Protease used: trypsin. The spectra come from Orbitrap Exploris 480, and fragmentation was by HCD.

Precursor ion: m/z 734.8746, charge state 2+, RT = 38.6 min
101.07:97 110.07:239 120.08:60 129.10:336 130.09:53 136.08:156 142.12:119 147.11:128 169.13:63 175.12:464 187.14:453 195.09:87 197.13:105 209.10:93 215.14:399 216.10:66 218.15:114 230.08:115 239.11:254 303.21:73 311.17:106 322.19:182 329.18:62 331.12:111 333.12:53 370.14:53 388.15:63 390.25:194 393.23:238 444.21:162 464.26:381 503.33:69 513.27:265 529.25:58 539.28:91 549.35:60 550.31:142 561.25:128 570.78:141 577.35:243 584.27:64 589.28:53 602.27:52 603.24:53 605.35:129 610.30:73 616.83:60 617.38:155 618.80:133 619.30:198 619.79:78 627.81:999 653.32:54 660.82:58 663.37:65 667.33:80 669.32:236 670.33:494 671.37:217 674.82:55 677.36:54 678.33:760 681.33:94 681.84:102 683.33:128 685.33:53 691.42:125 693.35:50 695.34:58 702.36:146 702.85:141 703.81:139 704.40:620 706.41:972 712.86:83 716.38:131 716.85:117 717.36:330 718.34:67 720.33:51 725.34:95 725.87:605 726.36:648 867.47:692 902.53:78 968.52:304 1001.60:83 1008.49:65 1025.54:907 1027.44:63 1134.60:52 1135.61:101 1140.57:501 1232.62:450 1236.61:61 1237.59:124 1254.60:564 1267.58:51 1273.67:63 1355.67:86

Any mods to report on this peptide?
No modification to report.

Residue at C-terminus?
Arginine [R].

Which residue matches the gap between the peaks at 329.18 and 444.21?
Subtraction gives 115.03, which matches the residue mass of aspartate (D) (115.03).

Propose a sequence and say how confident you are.
LTNDGTYSNLSKR, confident, 99%

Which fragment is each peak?
y11++ 627.81
y9 1025.54
y12++ 678.33
y7 867.47
p-NH3++ 726.36
y6 704.40
p-H2O++ 725.87
y11 1254.60
y10 1140.57
y1 175.12
a2 187.14
b2 215.14
y8 968.52
y9++ 513.27
y12-H2O++ 669.32
y11-NH3++ 619.30
y3 390.25
b4 444.21
immonium Y 136.08
y5 617.38
y10++ 570.78
y11-H2O++ 618.80
y11-NH3 1237.59
internal ND 230.08
internal TND 331.12
b3-H2O 311.17
b2-H2O 197.13
y12 1355.67
y2 303.21
y4 503.33
internal TN 216.10
b6-H2O 584.27
internal TNDG 388.15
b3 329.18
y11-H2O 1236.61

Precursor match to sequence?
The calculated value is m/z 734.8732, and the resulting error is +2.0 ppm.

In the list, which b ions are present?
b2, b3 and b4.

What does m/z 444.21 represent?
Peak at m/z 444.21, assigned b4: the first 4 residues (LTND), charge 1+.

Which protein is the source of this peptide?
Small ribosomal subunit protein uS2 (rpsB, Q8A0Z4, Bacteroides thetaiotaomicron), residues 120 to 132 (other genes whose proteins hold it: 2).